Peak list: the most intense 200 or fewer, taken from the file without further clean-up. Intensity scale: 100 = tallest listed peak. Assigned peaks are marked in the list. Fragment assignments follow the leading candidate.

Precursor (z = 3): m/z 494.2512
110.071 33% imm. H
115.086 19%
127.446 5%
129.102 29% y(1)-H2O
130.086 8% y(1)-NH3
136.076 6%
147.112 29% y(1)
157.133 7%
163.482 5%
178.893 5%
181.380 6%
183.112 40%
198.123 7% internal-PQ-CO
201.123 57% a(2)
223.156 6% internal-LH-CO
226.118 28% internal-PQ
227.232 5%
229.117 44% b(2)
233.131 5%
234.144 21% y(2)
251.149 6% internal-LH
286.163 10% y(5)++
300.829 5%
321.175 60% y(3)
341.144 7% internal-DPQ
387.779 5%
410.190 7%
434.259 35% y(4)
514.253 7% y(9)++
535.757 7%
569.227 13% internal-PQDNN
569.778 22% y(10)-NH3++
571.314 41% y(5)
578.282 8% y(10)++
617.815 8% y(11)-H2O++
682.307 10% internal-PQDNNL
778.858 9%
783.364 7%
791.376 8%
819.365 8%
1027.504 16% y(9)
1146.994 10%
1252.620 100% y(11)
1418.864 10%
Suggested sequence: LDPQDNNLHISSK, confident, 99%
Elemental formula: C62H101N19O23
Bonds covered: 8 of 12
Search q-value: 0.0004
Protein match: DNA/RNA-binding protein Alba-like domain-containing protein (GSPATT00006317001, A0C4V1)
Organism: Paramecium tetraurelia
Order taken from the database: L1-D2, D5-L8

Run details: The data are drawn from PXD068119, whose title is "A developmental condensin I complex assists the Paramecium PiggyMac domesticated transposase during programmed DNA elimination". The sample was obtained from Paramecium tetraurelia. The study asks how the Paramecium PiggyMac (Pgm) domesticated transposase and its PgmL partners are targeted during programmed DNA elimination. Proximity labelling proteomes of Pgm and PgmL4a revealed condensin I subunits, and immunoprecipitations of a developmental condensin tested its physical links to the cleavage machinery. Proteins were cut into peptides with trypsin. Measured on timsTOF Pro 2.